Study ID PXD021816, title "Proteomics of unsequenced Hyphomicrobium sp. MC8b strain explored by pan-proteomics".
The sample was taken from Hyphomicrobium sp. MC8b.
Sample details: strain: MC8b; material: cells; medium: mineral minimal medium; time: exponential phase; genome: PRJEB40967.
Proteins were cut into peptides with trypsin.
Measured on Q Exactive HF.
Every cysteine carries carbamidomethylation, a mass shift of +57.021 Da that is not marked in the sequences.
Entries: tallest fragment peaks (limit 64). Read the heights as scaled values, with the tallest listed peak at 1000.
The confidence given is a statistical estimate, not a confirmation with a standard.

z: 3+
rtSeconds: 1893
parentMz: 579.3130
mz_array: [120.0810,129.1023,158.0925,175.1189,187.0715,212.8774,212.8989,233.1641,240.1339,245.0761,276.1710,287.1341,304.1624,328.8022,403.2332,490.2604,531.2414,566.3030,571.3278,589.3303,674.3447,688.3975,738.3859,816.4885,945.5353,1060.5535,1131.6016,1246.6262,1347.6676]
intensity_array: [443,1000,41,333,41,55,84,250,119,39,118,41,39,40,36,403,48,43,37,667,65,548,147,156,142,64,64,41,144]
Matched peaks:
mz,ion
175.1189,y1 +R
304.1624,y2 +E
403.2332,y3 +V
490.2604,y4 +S
589.3303,y5 +V
688.3975,y6 +V
816.4885,y7 +K
945.5353,y8 +E
1060.5535,y9 +D
1131.6016,y10 +A
566.3030,y10 2+
1246.6262,y11 +D
1347.6676,y12 +T
674.3447,y12 2+
738.3859,y13 2+ +K
158.0925,y1-NH3
287.1341,y2-NH3
571.3278,y5-H2O
233.1641,a2
187.0715,int(DA)
245.0761,int(DE)
276.1710,int(FK)
120.0810,imm(F)
Possible peptides:
#1 IFKTDADEKVVSVER [99%]
Modifications: none
Monoisotopic mass: 1734.9152 Da
Explained intensity: 74%
Cleavages seen: 13 of 14
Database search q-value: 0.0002